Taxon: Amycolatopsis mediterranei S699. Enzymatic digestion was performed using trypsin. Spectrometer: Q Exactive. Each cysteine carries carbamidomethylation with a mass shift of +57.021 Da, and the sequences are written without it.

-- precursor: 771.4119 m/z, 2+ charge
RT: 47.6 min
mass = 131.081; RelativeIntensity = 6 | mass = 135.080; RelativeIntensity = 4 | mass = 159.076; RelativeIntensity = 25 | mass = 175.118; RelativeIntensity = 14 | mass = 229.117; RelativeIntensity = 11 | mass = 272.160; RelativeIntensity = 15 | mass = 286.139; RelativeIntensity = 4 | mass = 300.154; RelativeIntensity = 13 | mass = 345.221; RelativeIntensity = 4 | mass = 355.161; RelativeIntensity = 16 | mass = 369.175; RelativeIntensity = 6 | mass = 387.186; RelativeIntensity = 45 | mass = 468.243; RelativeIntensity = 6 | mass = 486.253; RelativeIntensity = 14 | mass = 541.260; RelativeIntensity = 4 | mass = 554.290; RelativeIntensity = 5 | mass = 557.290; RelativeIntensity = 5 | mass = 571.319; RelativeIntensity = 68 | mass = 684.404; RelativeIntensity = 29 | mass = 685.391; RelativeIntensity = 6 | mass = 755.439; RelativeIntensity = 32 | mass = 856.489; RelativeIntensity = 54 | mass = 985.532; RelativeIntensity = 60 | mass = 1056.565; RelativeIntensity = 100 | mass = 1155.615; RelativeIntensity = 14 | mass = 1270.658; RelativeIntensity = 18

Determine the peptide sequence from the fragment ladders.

A precursor at m/z 771.4119 with charge 2+ means a neutral mass of 1540.809 Da.

In the y series, reading runs from the C-terminus and begins at water plus a proton (19.018):
y1 175.118: +156.100 = R
y3 345.221: +170.103 = a gap consistent with A + V, or G + L/I
y5 571.319: +226.098 = a gap consistent with E + P
y6 684.404: +113.085 = L/I
y7 755.439: +71.035 = A
y8 856.489: +101.050 = T
y9 985.532: +129.043 = E
y10 1056.565: +71.033 = A
y12 1270.658: +214.093 = a gap consistent with D + V
Going from the last y ion to the whole peptide (MH+): 271.16 = an unread stretch

b series from the N-terminal end, starting value H+ (1.007):
b2 159.076: +158.069 = a gap consistent with A + S, or G + T
b3 272.160: +113.084 = L/I
b4 387.186: +115.026 = D
b5 486.253: +99.067 = V
b6 557.290: +71.037 = A

The steps fix {158.069}LDVAETAL{226.098}{170.103}R, where a mass stands for residues that they leave open. Any L could be I.

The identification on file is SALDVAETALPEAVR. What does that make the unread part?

158.069 = SA (calculated 158.069)
226.098 = PE (calculated 226.095)
170.103 = AV (calculated 170.106)
Calculated mass 1540.810 Da; observed 1540.809 Da.

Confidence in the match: 99%
Annotation: 1056.565 is y10, 571.319 is y5, 985.532 is y9, 856.489 is y8, 387.186 is b4, 755.439 is y7, 684.404 is y6, 159.076 is b2, 1270.658 is y12, 272.160 is b3, 486.253 is b5, 175.118 is y1, 300.154 is int. ALD, 229.117 is int. LD, 468.243 is b5-H2O, 369.175 is b4-H2O, 131.081 is a2, 557.290 is b6, 554.290 is y5-NH3, 286.139 is int. DVA, 345.221 is y3